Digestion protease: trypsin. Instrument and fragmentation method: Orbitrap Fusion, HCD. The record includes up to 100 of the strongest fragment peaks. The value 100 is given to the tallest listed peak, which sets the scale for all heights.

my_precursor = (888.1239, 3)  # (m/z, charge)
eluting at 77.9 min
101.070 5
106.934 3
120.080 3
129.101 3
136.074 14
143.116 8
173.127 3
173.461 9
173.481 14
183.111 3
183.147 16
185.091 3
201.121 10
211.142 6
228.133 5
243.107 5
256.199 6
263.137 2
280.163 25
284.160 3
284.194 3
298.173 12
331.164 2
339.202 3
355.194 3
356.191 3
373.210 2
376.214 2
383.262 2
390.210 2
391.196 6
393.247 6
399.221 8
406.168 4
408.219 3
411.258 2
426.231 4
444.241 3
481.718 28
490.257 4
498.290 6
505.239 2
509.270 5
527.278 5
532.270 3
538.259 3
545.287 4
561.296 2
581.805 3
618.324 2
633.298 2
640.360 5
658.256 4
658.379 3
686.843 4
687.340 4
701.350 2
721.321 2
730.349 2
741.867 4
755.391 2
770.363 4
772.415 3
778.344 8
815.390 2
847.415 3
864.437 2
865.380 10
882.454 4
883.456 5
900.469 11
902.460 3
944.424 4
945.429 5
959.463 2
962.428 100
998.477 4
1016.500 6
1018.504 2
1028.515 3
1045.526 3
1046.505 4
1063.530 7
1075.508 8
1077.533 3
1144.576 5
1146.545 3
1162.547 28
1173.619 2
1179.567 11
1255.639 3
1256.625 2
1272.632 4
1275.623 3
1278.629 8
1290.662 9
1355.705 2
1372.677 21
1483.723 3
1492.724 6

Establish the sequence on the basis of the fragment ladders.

The precursor at m/z 888.1239 with charge 3+ has a neutral mass of 2661.350 Da.

y-ion ladder, read starting at the C-terminus, from H2O plus a proton (19.018):
y ion 376.214: +357.196 = a stretch of undetermined residues
y ion 490.257: +114.043 = N
y ion 561.296: +71.039 = A
y ion 721.321: +160.025 = C(+57.02)
y ion 778.344: +57.023 = G
y ion 865.380: +87.036 = S
y ion 962.428: +97.048 = P
y ion 1075.508: +113.080 = L/I
y ion 1162.547: +87.039 = S
y ion 1275.623: +113.076 = L/I
y ion 1372.677: +97.054 = P
What is left from the last y ion to MH+: 1289.68 = a stretch of undetermined residues

The b ions, taken from the N-terminus, build up from a proton (1.007):
b2 201.121: +200.114 = a gap, perhaps L/I + S, or T + V
b4 373.210: +172.089 = a gap, perhaps A + T
b5 444.241: +71.031 = A
b6 545.287: +101.046 = T
b7 658.379: +113.092 = L/I
b8 772.415: +114.036 = N
b9 900.469: +128.054 = Q
b10 1063.530: +163.061 = Y
b12 1290.662: +227.132 = a gap, perhaps A + R, or L/I + N, or Q + V

Result: [gap 200.114][gap 172.089]ATLNQY[gap 227.132]PLSLPSGC(cam)AN[gap 357.196], incomplete where a mass is shown. Mass does not tell L from I, so L stands for either.

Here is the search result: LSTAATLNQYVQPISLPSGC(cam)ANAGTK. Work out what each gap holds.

200.114 Da is LS, whose residues add up to 200.116.
172.089 Da is TA, whose residues add up to 172.085.
227.132 Da is VQ, whose residues add up to 227.127.
357.196 Da is AGTK, whose residues add up to 357.201.
Whole peptide: calculated 2661.343 Da, measured 2661.350.

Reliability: almost certain
Peaks accounted for: [(101.07, "imm(Q)"), (129.10, "y1-H2O"), (136.07, "imm(Y)"), (173.13, "a2"), (183.11, "b2-H2O"), (183.15, "int PI-CO"), (185.09, "int PS"), (201.12, "b2"), (211.14, "int PI"), (228.13, "int LN"), (243.11, "int NQ"), (263.14, "int YV"), (280.16, "int PIS-H2O"), (284.16, "b3-H2O"), (298.17, "int PIS"), (339.20, "int QPI"), (355.19, "b4-H2O"), (356.19, "int LNQ"), (373.21, "b4"), (376.21, "y4"), (391.20, "int QYV"), (406.17, "int NQY"), (411.26, "int PISL"), (426.23, "b5-H2O"), (444.24, "b5"), (481.72, "y10^2"), (490.26, "y5"), (505.24, "int NQYV"), (527.28, "b6-H2O"), (538.26, "y11^2"), (545.29, "b6"), (561.30, "y6"), (640.36, "b7-H2O"), (658.38, "b7"), (686.84, "y14^2"), (687.34, "y14^2 iso1"), (721.32, "y7"), (741.87, "y15-H2O^2"), (755.39, "b8-NH3"), (772.42, "b8"), (778.34, "y8"), (865.38, "y9"), (900.47, "b9"), (944.42, "y10-H2O"), (945.43, "y10-H2O iso1"), (962.43, "y10"), (1045.53, "b10-H2O"), (1046.51, "b10-NH3"), (1063.53, "b10"), (1075.51, "y11"), (1144.58, "b11-H2O"), (1162.55, "y12"), (1272.63, "b12-H2O"), (1275.62, "y13"), (1290.66, "b12"), (1372.68, "y14"), (1483.72, "y15-NH3")]